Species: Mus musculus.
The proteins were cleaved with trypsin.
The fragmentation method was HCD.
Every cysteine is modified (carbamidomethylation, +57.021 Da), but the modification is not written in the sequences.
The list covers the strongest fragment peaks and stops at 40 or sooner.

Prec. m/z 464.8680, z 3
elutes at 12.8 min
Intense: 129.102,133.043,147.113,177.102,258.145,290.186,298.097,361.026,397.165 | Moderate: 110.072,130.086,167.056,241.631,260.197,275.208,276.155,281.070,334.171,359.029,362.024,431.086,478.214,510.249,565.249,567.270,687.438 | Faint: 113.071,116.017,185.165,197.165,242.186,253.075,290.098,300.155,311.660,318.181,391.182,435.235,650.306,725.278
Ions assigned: 147.113 -> y1+ +K | 276.155 -> y2+ +E | 391.182 -> y3+ +D | 478.214 -> y4+ +S | 565.249 -> y5+ +S | 725.278 -> y6+ +C | 298.097 -> b2+ +CH | 397.165 -> b3+ +V | 510.249 -> b4+ +I | 567.270 -> b5+ +G | 129.102 -> y1-H2O+ | 130.086 -> y1-NH3+ | 258.145 -> y2-H2O+ | 650.306 -> b6-H2O+ | 133.043 -> a1+ | 290.098 -> internal SSD | 110.072 -> immonium H
Proposed peptides:
1) CHVIGTCSSDEK | 0.99
Molecular formula: C54H89N17O22S2
Monoisotopic mass: 1391.5810 Da
Precursor error: +0.9 ppm
Explained intensity: 55%
Cleavages seen: 10 of 11
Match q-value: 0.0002
From protein: Prostaglandin reductase-3 (Ptgr3, Q8BGC4)
Protein's organism: Mus musculus
Order not shown by the fragments: C1-H2